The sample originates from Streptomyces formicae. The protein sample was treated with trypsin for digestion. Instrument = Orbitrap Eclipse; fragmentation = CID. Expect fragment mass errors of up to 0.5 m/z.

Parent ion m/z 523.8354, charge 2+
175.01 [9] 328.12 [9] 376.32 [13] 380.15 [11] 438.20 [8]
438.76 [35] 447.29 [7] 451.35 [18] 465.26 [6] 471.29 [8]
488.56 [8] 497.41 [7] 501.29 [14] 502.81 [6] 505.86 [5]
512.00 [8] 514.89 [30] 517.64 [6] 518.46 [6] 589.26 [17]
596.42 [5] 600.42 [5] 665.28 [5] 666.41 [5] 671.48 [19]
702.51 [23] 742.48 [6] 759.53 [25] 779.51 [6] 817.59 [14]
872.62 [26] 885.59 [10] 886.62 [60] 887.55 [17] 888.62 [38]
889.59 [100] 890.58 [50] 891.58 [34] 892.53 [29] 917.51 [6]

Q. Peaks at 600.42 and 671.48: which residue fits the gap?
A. The separation is 71.06, consistent with alanine (A) at residue mass 71.04.

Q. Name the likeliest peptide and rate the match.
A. (+304.21)-AAAALGLR
Match probability: 0.99

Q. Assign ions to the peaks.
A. b1 376.32; b2 447.29; p-H2O 2+ 514.89; b3 518.46; y6 600.42; y7 671.48; b5 702.51; b6-NH3 742.48; b6 759.53; b7 872.62

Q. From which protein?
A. Adenine deaminase (KY5_2662c, A0A291Q7C1), residues 178 to 185.